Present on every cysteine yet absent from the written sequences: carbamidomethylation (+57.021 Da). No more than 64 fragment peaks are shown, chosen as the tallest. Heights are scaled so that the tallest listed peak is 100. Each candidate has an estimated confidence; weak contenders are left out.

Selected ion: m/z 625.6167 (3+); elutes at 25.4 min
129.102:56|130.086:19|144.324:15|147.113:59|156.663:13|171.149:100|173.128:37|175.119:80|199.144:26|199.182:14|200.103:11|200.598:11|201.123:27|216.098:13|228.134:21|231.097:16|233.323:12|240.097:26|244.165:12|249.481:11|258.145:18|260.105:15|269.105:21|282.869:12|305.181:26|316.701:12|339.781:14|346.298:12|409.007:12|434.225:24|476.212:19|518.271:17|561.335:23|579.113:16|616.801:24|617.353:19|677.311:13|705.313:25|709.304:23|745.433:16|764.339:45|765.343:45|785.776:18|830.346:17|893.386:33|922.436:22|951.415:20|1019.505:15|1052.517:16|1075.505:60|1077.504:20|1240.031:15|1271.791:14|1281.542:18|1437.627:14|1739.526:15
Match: VVQMHCNLESNEEGTK
Reliability: 0.99
Modified residues: only the fixed ones
Formula: C75H123N23O29S2
Calculated mass: 1873.8298 Da
Precursor error: -0.8 ppm
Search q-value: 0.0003
From protein: Nuclear receptor-binding protein 2 (NRBP2, A0A671XZI4)
Protein positions: 420-435
Species: Sparus aurata
Neutral mass: 1873.828 Da
Residues whose order the peaks leave open: Q3-M4, H5-L8, N11-E12, G14-T15
Annotated peaks: y1 (147.113); y3 (305.181); y4 (434.225); y6 (677.311); y7 (764.339); y8 (893.386); y12++ (709.304); b2 (199.144); y1-H2O (129.102); y1-NH3 (130.086); y14-NH3++ (830.346); a2 (171.149)

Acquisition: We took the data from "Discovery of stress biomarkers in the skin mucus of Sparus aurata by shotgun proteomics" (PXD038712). This sample is of Sparus aurata origin. Experimental condition: material: skin mucus; treatment: hypoxia. Proteins were cut into peptides with trypsin. Measurements were performed with Q Exactive as the instrument.